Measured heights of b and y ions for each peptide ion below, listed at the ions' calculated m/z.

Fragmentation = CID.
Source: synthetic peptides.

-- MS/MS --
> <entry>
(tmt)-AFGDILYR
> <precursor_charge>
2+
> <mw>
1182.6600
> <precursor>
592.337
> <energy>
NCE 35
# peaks
175.12: 4 y1
301.21: 8 b1
338.18: 2 y2
448.28: 4 b2
451.27: 3 y3
505.30: 3 b3
564.35: 100 y4
620.32: 99 b4
733.41: 19 b5
736.40: 5 y6
846.49: 31 b6
883.47: 13 y7
1009.56: 13 b7

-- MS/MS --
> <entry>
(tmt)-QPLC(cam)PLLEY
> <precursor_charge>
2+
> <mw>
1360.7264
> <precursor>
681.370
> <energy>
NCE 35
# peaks
311.12: 22 y2
358.23: 20 b1
424.21: 9 y3
455.28: 9 b2
568.37: 42 b3
634.34: 49 y5
728.40: 100 b4
794.38: 18 y6
938.53: 42 b6
1004.51: 16 y8
1051.62: 98 b7
1180.66: 4 b8

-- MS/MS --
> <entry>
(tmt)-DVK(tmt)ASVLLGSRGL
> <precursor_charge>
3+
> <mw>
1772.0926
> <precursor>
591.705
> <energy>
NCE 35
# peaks
189.12: 2 y2
345.22: 21 y3
401.27: 10 b3++
432.26: 2 y4
436.78: 18 b4++
444.27: 6 b2
480.30: 46 b5++
489.28: 22 y5
529.83: 100 b6++
602.36: 19 y6
642.92: 53 b8++
665.42: 18 y11++
671.43: 23 b9++
714.96: 58 y12++
715.45: 73 y7
793.00: 1 b11++
801.52: 11 b3
814.51: 10 y8
901.55: 10 y9
972.58: 9 y10

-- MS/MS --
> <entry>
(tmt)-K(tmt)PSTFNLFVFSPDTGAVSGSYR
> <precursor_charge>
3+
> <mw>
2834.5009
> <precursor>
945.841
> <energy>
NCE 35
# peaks
342.74: 3 b2++
482.24: 2 y4
510.32: 2 b5++
567.34: 18 b6++
569.27: 8 y5
587.43: 7 b1
598.78: 3 y12++
623.88: 31 b7++
668.34: 4 y6
672.31: 1 y13++
684.48: 2 b2
697.42: 72 b8++
721.85: 2 y14++
739.37: 2 y7
746.95: 100 b9++
771.51: 1 b3
796.39: 4 y8
820.48: 59 b10++
864.00: 45 b11++
872.56: 4 b4
897.44: 9 y9
908.95: 2 y17++
912.53: 1 b12++
970.04: 7 b13++
982.48: 2 y18++
1012.47: 4 y10
1020.56: 3 b14++
1049.07: 2 b15++
1084.59: 4 b16++
1109.52: 45 y11
1125.05: 3 y21++
1133.67: 3 b6
1134.13: 5 b17++
1177.64: 1 b18++
1196.55: 26 y12
1206.15: 1 b19++
1246.76: 3 b7
1249.67: 2 b20++
1331.20: 4 b21++
1343.62: 27 y13
1393.82: 3 b8
1442.69: 10 y14
1492.89: 2 b9
1589.76: 4 y15
1639.96: 2 b10
1726.99: 1 b11

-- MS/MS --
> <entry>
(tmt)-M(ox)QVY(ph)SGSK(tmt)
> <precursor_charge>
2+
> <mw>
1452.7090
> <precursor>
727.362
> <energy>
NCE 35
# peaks
304.18: 10 y4++
376.28: 77 y1
377.21: 64 b1
463.31: 33 y2
475.23: 4 y6++
505.26: 43 b2
520.33: 37 y3
539.26: 9 y7++
604.33: 46 b3
607.36: 100 y4
847.36: 34 b4
850.39: 90 y5
934.39: 10 b5
949.46: 71 y6
991.42: 25 b6
1077.52: 7 y7
1078.45: 16 b7

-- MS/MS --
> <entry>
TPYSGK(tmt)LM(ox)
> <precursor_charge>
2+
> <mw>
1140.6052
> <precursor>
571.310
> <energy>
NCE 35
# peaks
166.05: 4 y1
199.11: 5 b2
279.14: 14 y2
347.21: 4 y4++
362.17: 22 b3
390.73: 9 y5++
432.24: 26 b6++
449.20: 18 b4
472.26: 100 y6++
488.79: 84 b7++
506.22: 25 b5
520.79: 54 y7++
636.40: 10 y3
693.42: 41 y4
780.45: 70 y5
863.48: 20 b6
943.51: 23 y6
976.57: 14 b7

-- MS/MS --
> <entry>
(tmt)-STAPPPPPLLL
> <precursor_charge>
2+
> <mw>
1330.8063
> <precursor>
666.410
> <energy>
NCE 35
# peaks
245.19: 4 y2
489.29: 100 b3
552.38: 13 y5
586.34: 17 b4
649.43: 30 y6
683.39: 4 b5
746.48: 4 y7
780.45: 9 b6
843.53: 65 y8
1087.63: 22 b9

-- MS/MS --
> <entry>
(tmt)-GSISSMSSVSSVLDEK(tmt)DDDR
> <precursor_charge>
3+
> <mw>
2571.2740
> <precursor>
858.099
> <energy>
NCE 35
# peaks
287.19: 2 b1
290.15: 20 y2
374.22: 4 b2
405.17: 8 y3
439.23: 4 y5++
487.31: 6 b3
503.75: 27 y6++
520.20: 2 y4
561.27: 3 y7++
574.34: 5 b4
617.81: 3 y8++
661.37: 10 b5
667.34: 3 y9++
710.86: 4 y10++
754.38: 4 y11++
792.41: 11 b6
803.91: 6 y12++
847.43: 3 y13++
877.46: 3 y5
879.44: 9 b7
890.94: 3 y14++
956.46: 3 y15++
966.48: 8 b8
999.98: 4 y16++
1006.50: 7 y6
1027.05: 8 b16++
1043.49: 12 y17++
1065.54: 6 b9
1084.56: 21 b17++
1100.04: 5 y18++
1121.53: 6 y7
1142.07: 100 b18++
1143.55: 22 y19++
1152.58: 4 b10
1199.59: 56 b19++
1234.61: 7 y8
1239.61: 2 b11
1333.68: 2 y9
1338.68: 2 b12
1420.71: 2 y10
1451.76: 2 b13
1507.74: 3 y11
1566.79: 15 b14
1695.83: 2 b15

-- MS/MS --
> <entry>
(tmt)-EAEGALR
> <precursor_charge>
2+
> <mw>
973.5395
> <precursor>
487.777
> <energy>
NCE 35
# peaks
175.12: 37 y1
273.16: 1 y5++
288.20: 6 y2
359.21: 25 b1
416.26: 71 y4
430.25: 100 b2
545.30: 6 y5
559.29: 60 b3
616.34: 46 y6
687.35: 82 b5
800.44: 58 b6

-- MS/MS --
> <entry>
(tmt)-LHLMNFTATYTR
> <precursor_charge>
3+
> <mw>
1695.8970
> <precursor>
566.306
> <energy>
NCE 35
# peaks
175.12: 4 y1
240.66: 6 b2++
276.17: 4 y2
297.20: 69 b3++
343.25: 7 b1
356.68: 1 y6++
362.72: 40 b4++
419.74: 78 b5++
439.23: 16 y3
480.31: 90 b2
487.24: 10 y8++
493.28: 60 b6++
540.28: 51 y4
543.80: 45 b7++
552.76: 18 y9++
579.32: 9 b8++
593.40: 51 b3
609.30: 3 y10++
611.31: 94 y5
629.84: 52 b9++
677.83: 1 y11++
711.38: 1 b10++
712.36: 100 y6
724.44: 21 b4
761.90: 4 b11++
838.48: 6 b5
859.43: 33 y7
973.47: 39 y8
985.55: 1 b6
1104.51: 4 y9

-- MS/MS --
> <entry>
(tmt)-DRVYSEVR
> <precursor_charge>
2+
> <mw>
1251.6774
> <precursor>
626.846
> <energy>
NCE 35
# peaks
274.19: 100 y2
345.20: 25 b1
376.70: 6 y6++
382.22: 2 b4++
403.23: 1 y3
454.75: 60 y7++
490.26: 8 y4
501.30: 5 b2
539.79: 14 b7++
600.37: 14 b3
653.33: 4 y5
752.39: 10 y6
763.43: 3 b4
850.46: 6 b5
908.49: 11 y7
979.50: 99 b6
1078.57: 14 b7

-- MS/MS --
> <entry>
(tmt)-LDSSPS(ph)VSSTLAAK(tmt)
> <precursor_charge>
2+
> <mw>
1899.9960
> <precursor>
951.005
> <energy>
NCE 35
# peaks
343.25: 16 b1
376.28: 78 y1
447.31: 24 y2
458.28: 71 b2
503.31: 3 y8++
518.35: 12 y3
545.31: 42 b3
586.81: 9 y9++
631.43: 31 y4
632.35: 70 b4
635.34: 27 y10++
678.85: 13 y11++
722.37: 15 y12++
729.40: 31 b5
732.48: 15 y5
779.88: 25 y13++
819.51: 38 y6
896.40: 85 b6
906.55: 100 y7
995.46: 3 b7
1005.61: 33 y8
1082.50: 9 b8
1169.53: 4 b9
1172.61: 33 y9
1269.67: 52 y10
1270.58: 42 b10
1356.70: 34 y11
1383.66: 4 b11
1443.73: 16 y12
1454.70: 6 b12
1525.73: 22 b13
1558.76: 7 y13

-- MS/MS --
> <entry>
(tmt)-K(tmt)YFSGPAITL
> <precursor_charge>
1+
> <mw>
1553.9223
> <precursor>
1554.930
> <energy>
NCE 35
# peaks
587.43: 24 b1
750.49: 21 b2
897.56: 32 b3
984.59: 34 b4
1041.61: 37 b5
1138.67: 3 b6
1209.70: 50 b7
1322.79: 100 b8
1423.83: 42 b9